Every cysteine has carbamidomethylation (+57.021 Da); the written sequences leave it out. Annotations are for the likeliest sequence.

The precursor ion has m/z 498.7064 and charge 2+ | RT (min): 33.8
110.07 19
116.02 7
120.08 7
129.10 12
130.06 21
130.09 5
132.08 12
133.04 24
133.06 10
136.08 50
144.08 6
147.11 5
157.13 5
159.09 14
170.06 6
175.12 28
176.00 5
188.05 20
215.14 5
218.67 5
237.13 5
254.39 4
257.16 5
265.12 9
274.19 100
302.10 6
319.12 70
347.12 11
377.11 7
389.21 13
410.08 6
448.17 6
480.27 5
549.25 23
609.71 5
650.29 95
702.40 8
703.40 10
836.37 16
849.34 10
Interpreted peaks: 133.04 [a1] | 159.09 [imm W] | 175.12 [y1] | 257.16 [y2-17] | 274.19 [y2] | 319.12 [a2] | 347.12 [b2] | 377.11 [int. TCD] | 389.21 [y3] | 448.17 [b3] | 549.25 [y4] | 650.29 [y5] | 836.37 [y6]
Peptide candidates: {"CWTCDVR": "near certain, 99%"}
Modified residues: only the fixed ones
Molecular formula: C40H61N13O13S2
Calculated mass: 995.3953 Da
Precursor error: +2.9 ppm
Cleavages seen: 6 of 6
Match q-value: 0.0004
Protein: Glycine amidinotransferase, mitochondrial (GATM, P50440)
Residues: 407-413
Protein's organism: Homo sapiens
Termini: one end was not made by the enzyme
Order not fixed by the main ion series: none

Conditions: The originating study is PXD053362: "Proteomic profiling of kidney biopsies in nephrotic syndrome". The sample analysed here came from Homo sapiens. Protein cleavage by trypsin. Mass spectrometer Orbitrap Exploris 480, fragmentation HCD.